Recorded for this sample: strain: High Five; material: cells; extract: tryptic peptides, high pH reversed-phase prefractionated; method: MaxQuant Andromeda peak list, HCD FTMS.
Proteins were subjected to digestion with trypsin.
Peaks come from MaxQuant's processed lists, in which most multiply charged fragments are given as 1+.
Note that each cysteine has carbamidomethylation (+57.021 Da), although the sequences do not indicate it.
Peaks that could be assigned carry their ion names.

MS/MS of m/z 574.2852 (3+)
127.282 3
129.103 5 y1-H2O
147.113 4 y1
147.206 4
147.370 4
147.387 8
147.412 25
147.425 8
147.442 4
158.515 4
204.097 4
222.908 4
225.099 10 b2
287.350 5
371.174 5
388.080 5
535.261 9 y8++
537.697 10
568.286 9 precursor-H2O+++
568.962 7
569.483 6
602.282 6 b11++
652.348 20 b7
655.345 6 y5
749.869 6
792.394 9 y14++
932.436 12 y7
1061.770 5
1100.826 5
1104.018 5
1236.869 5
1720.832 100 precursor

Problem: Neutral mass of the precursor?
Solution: In daltons, 1719.834, from (m/z − 1.00728) × 3.

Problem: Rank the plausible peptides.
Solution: HSSVVAAHYNHLEEK - very strong, 99%

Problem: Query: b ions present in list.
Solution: b2, b7 and b11.

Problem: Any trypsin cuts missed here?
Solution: Missed cleavages: none.

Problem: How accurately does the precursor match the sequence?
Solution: Theory gives m/z 574.2849; the error is then +0.5 ppm.

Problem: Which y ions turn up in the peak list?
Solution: y1, y5, y7, y8 and y14.